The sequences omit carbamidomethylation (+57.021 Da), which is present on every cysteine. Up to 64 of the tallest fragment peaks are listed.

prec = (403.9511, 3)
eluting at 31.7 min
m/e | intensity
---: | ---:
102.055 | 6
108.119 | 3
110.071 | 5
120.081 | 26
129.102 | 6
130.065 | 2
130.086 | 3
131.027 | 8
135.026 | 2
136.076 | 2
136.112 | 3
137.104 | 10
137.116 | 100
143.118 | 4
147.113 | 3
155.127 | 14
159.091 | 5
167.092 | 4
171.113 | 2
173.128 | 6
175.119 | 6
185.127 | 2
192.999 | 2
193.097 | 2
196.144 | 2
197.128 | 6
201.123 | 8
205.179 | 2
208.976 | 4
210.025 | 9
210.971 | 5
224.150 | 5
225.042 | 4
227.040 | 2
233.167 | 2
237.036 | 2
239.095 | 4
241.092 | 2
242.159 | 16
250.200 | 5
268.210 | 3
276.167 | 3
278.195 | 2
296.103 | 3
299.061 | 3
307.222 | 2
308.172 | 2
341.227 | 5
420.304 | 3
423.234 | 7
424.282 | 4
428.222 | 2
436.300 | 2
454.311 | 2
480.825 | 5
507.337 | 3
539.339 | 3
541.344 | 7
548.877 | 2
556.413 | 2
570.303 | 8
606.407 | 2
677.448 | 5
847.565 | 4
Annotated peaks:
  137.116 y1-H2O
  155.127 y1
  224.150 y2-H2O
  242.159 y2
  250.200 b2
  307.222 K(+8)LG internal
  341.227 y3
  420.304 b4
  424.282 y8++
  436.300 y4-H2O
  454.311 y4
  480.825 y9++
  541.344 y5
  548.877 y10++
  677.448 y6
  847.565 y8
Call: IK(+8)LGLK(+8)SLVSK(+8)
Conf.: 0.75
Close rivals: IK(+8)LGIK(+8)SLVSK(+8) (confidence 0.25)
Leucine and isoleucine cannot be told apart here.

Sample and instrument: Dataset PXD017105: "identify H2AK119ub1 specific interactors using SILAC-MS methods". Sample organism: Homo sapiens. SILAC-labelled 293T nuclear extract; pull-down with biotinylated H2A or H2AK119ub1 mononucleosomes on streptavidin beads; light and heavy eluates combined, in-gel digested; nano-LC-MS/MS on Easy nLC 1000 with Q Exactive. Conditions of this sample: strain: HEK293T; material: nuclear extract pull-down; extract: mononucleosome pull-down, in-gel digest; bait: H2AK119ub1 mononucleosome and unmodified H2A mononucleosome mixed. The protease here was trypsin. Spectra were acquired by HCD fragmentation; the instrument was Q Exactive.